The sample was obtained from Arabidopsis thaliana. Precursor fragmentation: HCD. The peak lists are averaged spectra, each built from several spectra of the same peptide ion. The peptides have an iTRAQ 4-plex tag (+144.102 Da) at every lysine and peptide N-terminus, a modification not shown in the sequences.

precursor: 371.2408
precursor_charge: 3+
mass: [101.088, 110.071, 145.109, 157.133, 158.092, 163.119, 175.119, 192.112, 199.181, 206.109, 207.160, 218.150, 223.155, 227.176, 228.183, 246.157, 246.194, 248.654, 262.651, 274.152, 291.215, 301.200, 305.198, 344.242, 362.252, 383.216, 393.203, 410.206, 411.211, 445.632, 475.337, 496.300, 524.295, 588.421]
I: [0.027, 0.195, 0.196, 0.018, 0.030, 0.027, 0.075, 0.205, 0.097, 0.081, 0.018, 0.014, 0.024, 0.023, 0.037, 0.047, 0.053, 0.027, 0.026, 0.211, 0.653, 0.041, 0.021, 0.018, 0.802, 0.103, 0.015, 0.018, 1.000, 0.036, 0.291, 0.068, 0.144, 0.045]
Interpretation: EHILLAK
Assignment confidence: high
Modifications: only the fixed ones; Formula: C46[13C]6H90N12[15N]2O12; Calculated mass: 1110.7005 Da; Explained intensity: 86%; From protein: Elongation factor Tu, chloroplastic (TUFA, P17745); Species: Arabidopsis thaliana; Order not shown by the fragments: none
Identified fragments: y1 291.215; y2 362.252; y3 475.337; y4 588.421; b1 274.152; b2 411.211; b2++ 206.109; b3 524.295; b3++ 262.651; y2-H2O 344.242; b2-H2O 393.203; a1 246.157; a2 383.216; a3 496.300; int IL-CO 199.181; int IL 227.176; imm. H 110.071; cleaved tag 145.109